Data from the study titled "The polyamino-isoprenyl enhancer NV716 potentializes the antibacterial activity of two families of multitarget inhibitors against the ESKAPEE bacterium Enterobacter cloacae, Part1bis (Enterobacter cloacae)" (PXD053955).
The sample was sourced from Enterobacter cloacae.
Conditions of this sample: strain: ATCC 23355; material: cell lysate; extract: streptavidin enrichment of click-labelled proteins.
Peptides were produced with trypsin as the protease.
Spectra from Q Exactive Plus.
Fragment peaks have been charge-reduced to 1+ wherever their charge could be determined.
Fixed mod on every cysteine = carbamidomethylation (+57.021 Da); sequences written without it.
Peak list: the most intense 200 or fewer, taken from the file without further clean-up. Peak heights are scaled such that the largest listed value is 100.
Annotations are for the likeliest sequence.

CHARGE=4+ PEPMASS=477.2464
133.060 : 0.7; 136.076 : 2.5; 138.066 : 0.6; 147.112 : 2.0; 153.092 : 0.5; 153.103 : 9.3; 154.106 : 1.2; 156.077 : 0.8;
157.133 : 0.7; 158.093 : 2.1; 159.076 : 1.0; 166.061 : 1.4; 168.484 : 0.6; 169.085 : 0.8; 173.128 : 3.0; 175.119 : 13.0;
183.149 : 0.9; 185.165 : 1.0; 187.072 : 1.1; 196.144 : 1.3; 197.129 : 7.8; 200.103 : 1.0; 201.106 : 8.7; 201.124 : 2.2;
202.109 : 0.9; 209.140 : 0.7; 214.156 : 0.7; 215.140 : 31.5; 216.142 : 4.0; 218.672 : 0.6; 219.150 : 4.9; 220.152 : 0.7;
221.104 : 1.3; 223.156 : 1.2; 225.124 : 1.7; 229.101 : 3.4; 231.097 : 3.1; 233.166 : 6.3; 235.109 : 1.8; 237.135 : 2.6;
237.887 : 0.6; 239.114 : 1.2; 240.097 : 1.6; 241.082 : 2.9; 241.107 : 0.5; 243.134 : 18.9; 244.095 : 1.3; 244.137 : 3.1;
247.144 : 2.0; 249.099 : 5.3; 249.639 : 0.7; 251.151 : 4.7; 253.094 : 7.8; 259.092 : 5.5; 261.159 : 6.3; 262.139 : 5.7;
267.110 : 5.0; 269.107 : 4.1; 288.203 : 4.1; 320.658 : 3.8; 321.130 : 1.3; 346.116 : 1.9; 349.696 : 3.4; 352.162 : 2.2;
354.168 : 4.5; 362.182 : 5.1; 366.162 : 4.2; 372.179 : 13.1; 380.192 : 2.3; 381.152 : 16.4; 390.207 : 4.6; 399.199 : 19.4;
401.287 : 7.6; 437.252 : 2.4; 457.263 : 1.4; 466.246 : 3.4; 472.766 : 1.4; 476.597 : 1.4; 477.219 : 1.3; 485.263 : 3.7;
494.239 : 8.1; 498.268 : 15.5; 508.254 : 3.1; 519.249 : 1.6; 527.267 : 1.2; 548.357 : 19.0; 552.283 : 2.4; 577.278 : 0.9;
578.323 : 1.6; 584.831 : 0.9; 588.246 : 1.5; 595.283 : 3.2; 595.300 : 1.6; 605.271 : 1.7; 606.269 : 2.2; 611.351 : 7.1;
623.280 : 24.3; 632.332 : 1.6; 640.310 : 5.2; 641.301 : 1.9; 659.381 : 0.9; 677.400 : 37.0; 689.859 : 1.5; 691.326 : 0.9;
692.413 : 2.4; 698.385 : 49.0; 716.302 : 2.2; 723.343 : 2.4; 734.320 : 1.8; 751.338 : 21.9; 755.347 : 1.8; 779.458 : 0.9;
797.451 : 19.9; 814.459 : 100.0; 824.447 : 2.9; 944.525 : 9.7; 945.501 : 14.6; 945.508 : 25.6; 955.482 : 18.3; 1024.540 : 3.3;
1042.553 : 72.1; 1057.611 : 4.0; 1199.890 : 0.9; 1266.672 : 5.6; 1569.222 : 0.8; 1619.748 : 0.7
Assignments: y1 (175.12) | y2 (288.20) | y3 (401.29) | y4 (548.36) | y5 (677.40) | y6 (814.46) | y7 (945.50) | y8 (1042.55) | y9(2+) (578.32) | b2 (244.10) | b3 (381.15) | b4 (494.24) | b5 (623.28) | b6 (751.34) | y1-NH3 (158.09) | y8-H2O (1024.54) | y10-NH3 (1266.67) | b5-H2O (605.27) | a4 (466.25) | a5 (595.28) | a6 (723.34) | internal PM-CO (201.11) | internal LE-CO (215.14) | internal HL-CO (223.16) | internal LE-H2O (225.12) | internal PM (229.10) | internal FL-CO (233.17) | internal HE-CO (239.11) | internal MH-CO (241.11) | internal LE (243.13) | internal HE-H2O (249.10) | internal HL (251.15) | internal FL (261.16) | internal HE (267.11) | internal MH (269.11) | internal HLE-H2O (362.18) | internal PMH (366.16) | internal HLE (380.19) | internal EFL (390.21) | internal QHLE (508.25) | internal HEFL (527.27) | internal PMHEFL (755.35) | internal PM-CO+i (202.11) | internal LE-CO+i (216.14) | internal LE+i (244.14)
What it could be:
  DQHLEQLPMHEFLLR | 0.99
PTMs: none
Formula: C85H132N24O24S
Precursor error: -0.1 ppm
Share of listed intensity explained: 60%
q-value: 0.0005
From protein: HTH-type transcriptional regulator MalT (malT, A0A156ZUZ5)
Species: Enterobacter cloacae
Residues the ladder does not order: D1-Q2